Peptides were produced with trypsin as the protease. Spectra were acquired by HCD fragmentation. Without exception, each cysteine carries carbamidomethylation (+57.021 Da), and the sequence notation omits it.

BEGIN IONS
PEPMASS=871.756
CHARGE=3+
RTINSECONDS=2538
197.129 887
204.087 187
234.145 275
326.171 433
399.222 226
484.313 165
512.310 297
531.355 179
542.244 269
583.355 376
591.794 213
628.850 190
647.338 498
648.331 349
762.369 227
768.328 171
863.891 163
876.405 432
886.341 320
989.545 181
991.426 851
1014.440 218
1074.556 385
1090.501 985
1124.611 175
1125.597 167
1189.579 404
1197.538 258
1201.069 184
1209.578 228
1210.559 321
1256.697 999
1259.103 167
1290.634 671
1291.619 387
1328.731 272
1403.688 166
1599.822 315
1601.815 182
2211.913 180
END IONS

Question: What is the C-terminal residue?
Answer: K = lysine.

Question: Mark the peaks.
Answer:
y2+ +SK: 234.145
y6+: 647.338
y7+ +D: 762.369
y8+ +N: 876.405
y9+ +D: 991.426
y10+ +V: 1090.501
y11+ +V: 1189.579
y12+ +T: 1290.634
y13+ +I: 1403.688
y15+ +PV: 1599.822
b2+ +PV: 197.129
b3+ +E: 326.171
b5+ +TD: 542.244
b8+ +DND: 886.341
b9+ +K: 1014.440
b11+ +PV: 1210.559

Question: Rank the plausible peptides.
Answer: PVETDDNDKPVITVVDNDGNELSK
Match probability: 99%

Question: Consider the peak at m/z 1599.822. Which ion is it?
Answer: Assignment for m/z 1599.822: y15+, i.e. the last 15 residues (PVITVVDNDGNELSK), charge 1+.

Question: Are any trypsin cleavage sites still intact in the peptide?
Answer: It has none.

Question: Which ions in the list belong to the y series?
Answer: y2, y6, y7, y8, y9, y10, y11, y12, y13 and y15.

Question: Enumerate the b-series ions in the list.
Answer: b2, b3, b5, b8, b9 and b11.